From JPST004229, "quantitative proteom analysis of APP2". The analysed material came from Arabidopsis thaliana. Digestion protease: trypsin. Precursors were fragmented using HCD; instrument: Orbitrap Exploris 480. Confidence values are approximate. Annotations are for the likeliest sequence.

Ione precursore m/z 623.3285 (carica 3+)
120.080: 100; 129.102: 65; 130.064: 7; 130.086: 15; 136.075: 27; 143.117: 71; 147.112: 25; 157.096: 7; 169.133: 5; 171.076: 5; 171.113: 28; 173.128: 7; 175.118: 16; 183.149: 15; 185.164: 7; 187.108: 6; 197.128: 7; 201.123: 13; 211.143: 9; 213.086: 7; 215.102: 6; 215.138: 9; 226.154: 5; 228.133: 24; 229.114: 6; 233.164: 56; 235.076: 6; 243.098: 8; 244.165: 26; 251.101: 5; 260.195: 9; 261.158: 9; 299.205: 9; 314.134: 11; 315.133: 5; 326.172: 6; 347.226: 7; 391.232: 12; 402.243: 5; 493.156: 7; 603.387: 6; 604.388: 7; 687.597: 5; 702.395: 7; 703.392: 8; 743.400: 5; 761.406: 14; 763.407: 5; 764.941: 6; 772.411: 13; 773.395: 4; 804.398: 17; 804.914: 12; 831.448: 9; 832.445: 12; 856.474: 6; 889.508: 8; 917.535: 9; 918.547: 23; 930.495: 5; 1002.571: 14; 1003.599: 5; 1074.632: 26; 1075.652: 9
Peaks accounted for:
  120.080 immonium F
  129.102 y1-H2O
  130.086 y1-NH3
  147.112 y1
  233.164 a2
  260.195 y2
  261.158 b2
  347.226 y3
  493.156 int. SM[Oxidation]EE
  743.400 y7-H2O
  761.406 y7
  772.411 y14-CH4SO^2+
  804.398 y14^2+
  889.508 y8
  1002.571 y9
Rank 1: FISM[Oxidation]EEIIKEGVESLK 90%
PTMs: oxidation on M4
Intensity explained: 40%
Backbone bonds with an ion: 7 of 15
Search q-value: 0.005
Measured neutral mass: 1866.964 Da
Order taken from the database: F1-I2, S3-I7, E10-E13